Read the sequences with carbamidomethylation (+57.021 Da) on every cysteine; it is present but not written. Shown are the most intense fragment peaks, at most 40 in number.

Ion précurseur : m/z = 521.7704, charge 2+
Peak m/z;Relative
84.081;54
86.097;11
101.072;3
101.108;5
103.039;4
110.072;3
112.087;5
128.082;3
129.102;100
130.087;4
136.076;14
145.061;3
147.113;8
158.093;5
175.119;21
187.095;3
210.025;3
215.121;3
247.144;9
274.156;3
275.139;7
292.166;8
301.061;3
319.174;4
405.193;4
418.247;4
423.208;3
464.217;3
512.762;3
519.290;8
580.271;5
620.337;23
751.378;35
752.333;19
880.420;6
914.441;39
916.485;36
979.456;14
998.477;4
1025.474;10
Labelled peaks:
mz,ion
84.081,K-NH3 immonium
101.108,a1
112.087,R-NH3 immonium
136.076,Y immonium
158.093,y1-NH3
175.119,y1
274.156,b2-H2O
275.139,b2-NH3
292.166,b2
319.174,y3
405.193,b3-H2O
423.208,b3
512.762,prec-H2O²⁺
519.290,y5
620.337,y6
751.378,y7
914.441,y8
Likeliest peptide: KYMTTVSGR (0.99)
Mods: none | Formula: C44H75N13O14S | Theoretical neutral mass: 1041.5277 Da | Mass error: -1.4 ppm | Explained intensity: 48% | Bond coverage: 6 of 8 | Source protein: Large ribosomal subunit protein uL16 (RPL10, P41805) | Species: Saccharomyces cerevisiae | Measured neutral mass: 1041.526 Da | Cleavage: one end was not made by the enzyme | Stretches of unproven order: T5-V6, S7-G8

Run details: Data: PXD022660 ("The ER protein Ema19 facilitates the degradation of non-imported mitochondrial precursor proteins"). Organisms in this study: Chlamydomonas reinhardtii and Saccharomyces cerevisiae. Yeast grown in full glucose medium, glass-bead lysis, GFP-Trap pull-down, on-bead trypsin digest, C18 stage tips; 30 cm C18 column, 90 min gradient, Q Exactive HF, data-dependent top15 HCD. The sample: material: cell lysate; medium: full medium with 2% glucose; extract: GFP-Trap co-immunoprecipitation, on-bead tryptic digest. Cleaved with trypsin. The instrument was Q Exactive HF. Multiply charged fragments may be listed at their singly charged m/z, since the data were charge-deconvoluted.